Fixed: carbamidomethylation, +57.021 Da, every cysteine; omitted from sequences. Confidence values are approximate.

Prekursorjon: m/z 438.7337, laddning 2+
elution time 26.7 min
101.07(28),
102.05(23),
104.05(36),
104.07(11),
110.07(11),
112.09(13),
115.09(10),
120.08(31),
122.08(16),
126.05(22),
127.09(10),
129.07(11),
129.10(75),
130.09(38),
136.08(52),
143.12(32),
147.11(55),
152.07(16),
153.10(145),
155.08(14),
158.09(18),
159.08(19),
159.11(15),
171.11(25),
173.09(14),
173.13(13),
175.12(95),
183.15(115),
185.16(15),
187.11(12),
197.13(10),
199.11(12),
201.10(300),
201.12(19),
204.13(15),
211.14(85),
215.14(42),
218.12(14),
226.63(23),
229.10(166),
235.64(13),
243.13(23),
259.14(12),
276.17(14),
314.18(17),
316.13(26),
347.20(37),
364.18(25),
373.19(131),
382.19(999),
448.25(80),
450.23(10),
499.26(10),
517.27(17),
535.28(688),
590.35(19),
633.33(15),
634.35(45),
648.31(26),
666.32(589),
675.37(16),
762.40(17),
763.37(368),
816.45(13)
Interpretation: IPMSTATR
Est. probability: 0.99
Chemical formula: C36H65N11O12S; Monoisotopic mass: 875.4535 Da; Mass error: -0.7 ppm; Explained intensity: 79%; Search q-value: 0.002; Measured neutral mass: 875.453 Da; Residues whose order the peaks leave open: none
Fragment assignments:
m/z 382.19: y7++
m/z 535.28: y5
m/z 666.32: y6
m/z 763.37: y7
m/z 201.10: int(PM-CO)
m/z 229.10: int(PM)
m/z 373.19: y7-H2O++
m/z 183.15: a2
m/z 175.12: y1
m/z 211.14: b2
m/z 448.25: y4
m/z 347.20: y3
m/z 104.05: immonium M
m/z 648.31: y6-H2O
m/z 316.13: int(PMS)
m/z 158.09: y1-NH3
m/z 517.27: y5-H2O
m/z 276.17: y2
m/z 173.09: int(TA)
m/z 155.08: int(TA-H2O)
m/z 112.09: immonium R-NH3
m/z 259.14: y2-NH3

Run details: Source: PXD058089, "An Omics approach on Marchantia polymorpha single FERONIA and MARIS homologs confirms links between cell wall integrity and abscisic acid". This sample is of Marchantia polymorpha origin. Sample details: run type: fraction series; material: thallus with rhizoids; pooled conditions: Tak-1, Tak-2, Mpfer-1, Mpmri-1; extract: strong cation exchange fractionation; fraction: SCX fraction 6. The digestion used trypsin. Spectra were recorded on Q Exactive Plus using HCD fragmentation.